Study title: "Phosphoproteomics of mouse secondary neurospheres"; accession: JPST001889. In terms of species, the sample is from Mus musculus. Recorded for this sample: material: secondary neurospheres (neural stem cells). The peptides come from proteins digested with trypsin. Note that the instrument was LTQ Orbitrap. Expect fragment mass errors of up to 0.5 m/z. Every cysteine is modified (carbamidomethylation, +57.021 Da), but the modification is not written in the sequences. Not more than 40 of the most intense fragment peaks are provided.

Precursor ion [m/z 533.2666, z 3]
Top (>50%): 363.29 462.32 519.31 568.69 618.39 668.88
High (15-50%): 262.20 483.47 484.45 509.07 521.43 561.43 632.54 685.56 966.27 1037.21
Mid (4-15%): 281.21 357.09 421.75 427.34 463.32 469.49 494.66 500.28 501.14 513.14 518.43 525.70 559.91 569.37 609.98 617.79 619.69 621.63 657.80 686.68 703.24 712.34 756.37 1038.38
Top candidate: SS(ph)TVTEAPIAVVTSR - 35%; alternatively S(ph)STVTEAPIAVVTSR - 35%; alternatively SST(ph)VTEAPIAVVTSR - 20%; alternatively SSTVT(ph)EAPIAVVTSR - 15%
The doubt is over which residue is modified.
Protein: Serine/threonine-protein kinase Nek9 (Nek9, Q8K1R7); Location: 331-345; Measured neutral mass: 1596.778 Da
Peaks accounted for (first sequence): 262.20 (y2); 281.21 (y5^2); 357.09 (b4-H3PO4); 363.29 (y3); 421.75 (y8^2); 427.34 (b8^2); 462.32 (y4); 463.32 (y4 isotope); 519.31 (b10^2); 559.91 (b11-H2O^2); 561.43 (y5); 568.69 (b11^2); 618.39 (b12^2); 619.69 (b13-H3PO4^2); 632.54 (y6); 668.88 (b13^2); 712.34 (b14^2); 756.37 (b7)